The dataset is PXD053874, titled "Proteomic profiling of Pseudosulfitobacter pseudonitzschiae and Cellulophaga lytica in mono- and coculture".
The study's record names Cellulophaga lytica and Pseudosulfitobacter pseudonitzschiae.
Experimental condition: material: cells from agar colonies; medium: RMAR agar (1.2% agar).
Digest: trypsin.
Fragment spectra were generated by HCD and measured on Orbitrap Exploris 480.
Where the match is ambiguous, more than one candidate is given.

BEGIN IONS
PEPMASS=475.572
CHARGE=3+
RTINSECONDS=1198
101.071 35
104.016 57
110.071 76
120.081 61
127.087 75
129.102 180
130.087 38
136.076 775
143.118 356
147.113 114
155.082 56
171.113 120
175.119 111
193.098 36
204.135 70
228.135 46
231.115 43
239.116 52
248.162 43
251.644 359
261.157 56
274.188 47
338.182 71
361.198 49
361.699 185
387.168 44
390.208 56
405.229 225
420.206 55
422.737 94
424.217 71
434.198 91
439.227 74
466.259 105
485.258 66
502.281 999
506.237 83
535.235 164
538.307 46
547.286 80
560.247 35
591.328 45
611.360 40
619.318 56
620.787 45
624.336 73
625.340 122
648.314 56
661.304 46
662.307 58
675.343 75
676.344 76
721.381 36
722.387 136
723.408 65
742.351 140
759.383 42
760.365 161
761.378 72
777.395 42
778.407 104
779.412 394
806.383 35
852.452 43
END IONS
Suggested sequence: FRDSIGTIDTDGK
Assignment confidence: 0.90
Modified residues: none
Matched intensity: 17%
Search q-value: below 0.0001
Taxon: Cellulophaga lytica
Assignments: 147.113 = y_1 +K; 204.135 = y_2 +G; 420.206 = y_4 +TD; 535.235 = y_5 +D; 648.314 = y_6 +I; 806.383 = y_8 +GT; 506.237 = b_4; 619.318 = b_5 +I; 676.344 = b_6 +G; 777.395 = b_7 +T; 129.102 = y_1-H2O; 130.087 = y_1-NH3; 759.383 = b_7-H2O; 760.365 = b_7-NH3; 591.328 = a_5; 120.081 = F immonium